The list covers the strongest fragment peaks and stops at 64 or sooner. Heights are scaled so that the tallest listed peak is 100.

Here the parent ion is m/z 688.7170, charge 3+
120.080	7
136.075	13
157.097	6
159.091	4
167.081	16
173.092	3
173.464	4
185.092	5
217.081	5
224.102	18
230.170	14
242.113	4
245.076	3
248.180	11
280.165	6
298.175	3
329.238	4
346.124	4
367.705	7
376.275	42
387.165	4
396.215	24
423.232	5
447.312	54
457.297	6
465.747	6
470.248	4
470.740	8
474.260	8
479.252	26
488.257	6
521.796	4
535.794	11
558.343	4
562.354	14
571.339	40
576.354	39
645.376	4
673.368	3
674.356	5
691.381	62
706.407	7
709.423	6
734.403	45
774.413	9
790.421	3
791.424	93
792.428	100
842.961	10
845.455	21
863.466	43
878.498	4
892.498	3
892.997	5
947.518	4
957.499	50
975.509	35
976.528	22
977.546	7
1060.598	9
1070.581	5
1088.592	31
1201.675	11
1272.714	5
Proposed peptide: [+229.1629]-VGANYGPSLLATN[+0.9840]EAK[+229.1629] - 0.99
Theoretical neutral mass: 2063.1305 Da
Precursor error: -0.6 ppm
Share of listed intensity explained: 79%
Cleavages seen: 13 of 15
Species: Chaetomium thermophilum
Neutral mass: 2063.129 Da
Order taken from the database: G2-A3, P7-S8
Fragment assignments: 136.08 imm. Y | 157.10 internal-PS-CO | 167.08 internal-PS-H2O | 173.09 internal-AT | 185.09 internal-PS | 217.08 internal-TN[+0.9840] | 224.10 internal-GPS-H2O | 230.17 tag ion | 242.11 internal-GPS | 245.08 internal-N[+0.9840]E | 280.17 y3-NH3++ | 298.18 internal-PSL | 329.24 b1 | 346.12 internal-TN[+0.9840]E | 376.28 y1 | 423.23 y6-H2O++ | 447.31 y2 | 457.30 b3 | 558.34 y3-H2O | 571.34 b4 | 576.35 y3 | 673.37 y4-H2O | 674.36 y4-NH3 | 691.38 y4 | 706.41 a5 | 734.40 b5 | 791.42 b6 | 792.43 y5 | 845.46 y6-H2O | 863.47 y6 | 947.52 a8 | 957.50 b8-H2O | 975.51 b8 | 1060.60 a9 | 1070.58 b9-H2O | 1088.59 b9 | 1201.68 b10 | 1272.71 b11

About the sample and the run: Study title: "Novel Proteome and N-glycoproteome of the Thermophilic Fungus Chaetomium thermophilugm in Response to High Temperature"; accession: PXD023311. Derived from Thermochaetoides thermophila. Sample conditions: strain: CGMCC 3.17990; material: mycelium; medium: CCM medium; time: 3 days growth; temperature: 30, 50 and 55 °C mixed in one TMT set; fraction: 2. Proteins were digested with trypsin. Mass spectrometer: Q Exactive Plus. Fragmentation method: HCD.